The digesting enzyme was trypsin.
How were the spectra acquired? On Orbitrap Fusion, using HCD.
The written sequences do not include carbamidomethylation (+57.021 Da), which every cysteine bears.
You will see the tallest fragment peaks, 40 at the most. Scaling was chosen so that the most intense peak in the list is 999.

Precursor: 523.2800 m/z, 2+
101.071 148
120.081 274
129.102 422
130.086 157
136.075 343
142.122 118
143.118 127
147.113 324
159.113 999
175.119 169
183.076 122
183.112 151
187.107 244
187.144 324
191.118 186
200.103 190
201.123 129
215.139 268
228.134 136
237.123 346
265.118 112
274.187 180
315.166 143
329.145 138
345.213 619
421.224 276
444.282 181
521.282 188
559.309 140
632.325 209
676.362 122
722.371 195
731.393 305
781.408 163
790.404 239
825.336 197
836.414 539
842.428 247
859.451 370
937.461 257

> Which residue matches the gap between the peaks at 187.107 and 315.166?
Subtraction gives 128.059, which matches the residue mass of glutamine (Q) (128.059).

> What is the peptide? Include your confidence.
{"SVQVENLEK": "99%"}

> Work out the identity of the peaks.
101.071 → immonium Q
129.102 → y1-18
130.086 → y1-17
147.113 → y1
159.113 → a2
187.107 → b2
315.166 → b3
421.224 → y7-18^2
632.325 → y5
731.393 → y6
842.428 → y7-17
859.451 → y7

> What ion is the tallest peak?
m/z 159.113 is due to a2, that is, the first 2 residues (SV), charge 1+, minus CO.

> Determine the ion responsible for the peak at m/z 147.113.
m/z 147.113: y1, the last residue (K), charge 1+.

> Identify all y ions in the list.
y1, y5, y6 and y7.